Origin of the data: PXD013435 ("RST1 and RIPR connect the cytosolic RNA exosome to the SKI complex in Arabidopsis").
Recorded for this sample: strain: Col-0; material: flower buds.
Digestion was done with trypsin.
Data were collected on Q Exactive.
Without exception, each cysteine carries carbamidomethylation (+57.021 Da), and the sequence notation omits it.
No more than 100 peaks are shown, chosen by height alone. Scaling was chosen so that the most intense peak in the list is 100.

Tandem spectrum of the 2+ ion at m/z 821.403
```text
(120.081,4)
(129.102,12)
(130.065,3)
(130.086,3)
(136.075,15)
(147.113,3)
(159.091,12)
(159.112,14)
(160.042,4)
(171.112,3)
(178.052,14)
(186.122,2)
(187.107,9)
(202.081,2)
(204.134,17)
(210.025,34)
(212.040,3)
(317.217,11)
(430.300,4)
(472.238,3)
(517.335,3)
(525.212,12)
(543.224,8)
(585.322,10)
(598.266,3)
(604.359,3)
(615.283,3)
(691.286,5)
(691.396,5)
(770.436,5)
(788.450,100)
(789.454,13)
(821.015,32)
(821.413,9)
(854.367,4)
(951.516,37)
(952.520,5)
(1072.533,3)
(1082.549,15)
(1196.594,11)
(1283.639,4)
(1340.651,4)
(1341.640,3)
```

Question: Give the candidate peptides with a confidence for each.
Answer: LGMGSNMYPSSSLLGK
How sure: high
Competing matches: nothing close

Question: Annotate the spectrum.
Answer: 788.450 is y8 | 951.516 is y9 | 204.134 is y2 | 1082.549 is y10 | 136.075 is immonium Y | 789.454 is y8 M+1 | 129.102 is y1-H2O | 317.217 is y3 | 1196.594 is y11 | 585.322 is internal PSSSLL | 187.107 is y2-NH3 | 543.224 is b6-NH3 | 691.286 is b7 | 770.436 is y8-H2O | 952.520 is y9 M+1 | 691.396 is y7 | 1340.651 is y13 | 1283.639 is y12 | 430.300 is y4 | 171.112 is b2 | 604.359 is y6 | 147.113 is y1 | 130.086 is y1-NH3 | 472.238 is internal PSSSL | 517.335 is y5 | 202.081 is internal SN | 186.122 is y2-H2O

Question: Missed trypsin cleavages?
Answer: None present.

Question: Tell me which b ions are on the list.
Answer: b2 and b7.